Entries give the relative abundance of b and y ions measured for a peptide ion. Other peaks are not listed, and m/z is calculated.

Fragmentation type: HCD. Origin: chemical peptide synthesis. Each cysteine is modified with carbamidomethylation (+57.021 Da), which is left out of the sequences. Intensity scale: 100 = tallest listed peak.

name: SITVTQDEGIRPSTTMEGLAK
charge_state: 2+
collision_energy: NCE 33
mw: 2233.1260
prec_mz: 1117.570
|m/z (Th)|intensity %|annotation|
|---:|---:|---:|
|1846.885|23.5|b17|
|1833.901|43.3|y17|
|1732.853|17.7|y16|
|1604.795|27.7|y15|
|1489.768|29.3|y14|
|1360.725|43.2|y13|
|1200.622|41.0|b11|
|1190.620|24.0|y11|
|1034.519|25.9|y10|
|1017.512|31.9|y19^2|
|966.988|16.3|y18^2|
|745.388|46.3|y14^2|
|745.373|46.3|b7|
|517.298|16.6|y5|
|401.239|12.2|b4|
|388.255|47.3|y4|
|331.234|18.1|y3|
|302.171|100.0|b3|
|218.150|57.0|y2|
|201.123|69.8|b2|
|147.113|29.6|y1|

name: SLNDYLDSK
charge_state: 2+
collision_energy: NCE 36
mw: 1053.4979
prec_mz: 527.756
|m/z (Th)|intensity %|annotation|
|---:|---:|---:|
|854.389|100.0|y7|
|740.346|34.0|y6|
|625.319|52.0|y5|
|462.256|47.0|y4|
|430.193|2.0|b4|
|349.172|73.0|y3|
|234.145|87.0|y2|
|201.123|57.0|b2|
|147.113|24.0|y1|

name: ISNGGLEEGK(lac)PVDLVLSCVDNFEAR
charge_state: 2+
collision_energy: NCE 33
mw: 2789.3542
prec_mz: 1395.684
|m/z (Th)|intensity %|annotation|
|---:|---:|---:|
|1339.142|34.4|y24^2|
|1057.516|12.7|b10|
|850.405|19.0|y7|
|800.378|10.7|b8|
|751.337|32.7|y6|
|636.310|100.0|y5|
|627.322|8.7|b12^2|
|542.293|10.7|b6|
|522.267|24.8|y4|
|429.209|12.0|b5|
|375.199|15.7|y3|
|372.188|7.1|b4|
|315.166|12.1|b3|
|246.156|43.3|y2|
|201.123|9.2|b2|
|175.119|52.5|y1|

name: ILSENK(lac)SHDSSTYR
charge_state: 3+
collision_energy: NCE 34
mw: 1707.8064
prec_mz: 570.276
|m/z (Th)|intensity %|annotation|
|---:|---:|---:|
|1266.571|5.9|y10|
|1152.528|8.9|y9|
|952.412|60.8|y8|
|865.380|37.8|y7|
|798.368|22.9|y13^2|
|741.826|100.0|y12^2|
|728.321|30.8|y6|
|698.310|10.1|y11^2|
|633.789|27.6|y10^2|
|613.294|27.4|y5|
|576.768|14.6|y9^2|
|526.262|6.4|y4|
|476.710|7.3|y8^2|
|439.230|2.6|y3|
|433.194|6.8|y7^2|
|338.182|6.8|y2|
|314.207|17.1|b3|
|227.175|17.9|b2|
|175.119|17.7|y1|

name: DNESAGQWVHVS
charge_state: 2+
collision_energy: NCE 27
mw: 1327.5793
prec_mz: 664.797
|m/z (Th)|intensity %|annotation|
|---:|---:|---:|
|1099.517|17.0|y10|
|970.474|88.0|y9|
|883.442|57.0|y8|
|812.405|92.0|y7|
|755.383|12.0|y6|
|702.269|6.0|b7|
|627.325|56.0|y5|
|574.210|6.0|b6|
|550.262|5.0|y10^2|
|517.189|12.0|b5|
|446.152|21.0|b4|
|441.246|27.0|y4|
|359.120|58.0|b3|
|342.177|83.0|y3|
|230.077|100.0|b2|
|205.118|9.0|y2|
|106.050|11.0|y1|

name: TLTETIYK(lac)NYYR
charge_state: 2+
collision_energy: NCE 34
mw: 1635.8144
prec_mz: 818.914
|m/z (Th)|intensity %|annotation|
|---:|---:|---:|
|1091.552|10.0|y7|
|978.468|26.2|y6|
|815.405|9.4|y5|
|650.327|19.3|b10^2|
|615.289|9.0|y4|
|338.182|11.5|y2|
|215.139|37.5|b2|
|175.119|100.0|y1|

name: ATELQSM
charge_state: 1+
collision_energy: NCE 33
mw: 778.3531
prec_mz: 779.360
|m/z (Th)|intensity %|annotation|
|---:|---:|---:|
|630.309|3.4|b6|
|543.277|5.1|b5|
|415.219|42.4|b4|
|365.149|16.9|y3|
|302.135|100.0|b3|
|237.090|10.2|y2|
|173.092|33.9|b2|
|150.058|37.3|y1|

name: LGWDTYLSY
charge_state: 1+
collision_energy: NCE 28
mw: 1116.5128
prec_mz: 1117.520
|m/z (Th)|intensity %|annotation|
|---:|---:|---:|
|1004.436|1.0|y8|
|947.415|3.0|y7|
|936.446|21.0|b8|
|849.414|51.0|b7|
|761.335|1.0|y6|
|736.330|100.0|b6|
|646.308|7.0|y5|
|573.267|32.0|b5|
|545.261|18.0|y4|
|472.219|64.0|b4|
|382.197|8.0|y3|
|357.192|12.0|b3|
|269.113|13.0|y2|
|182.081|2.0|y1|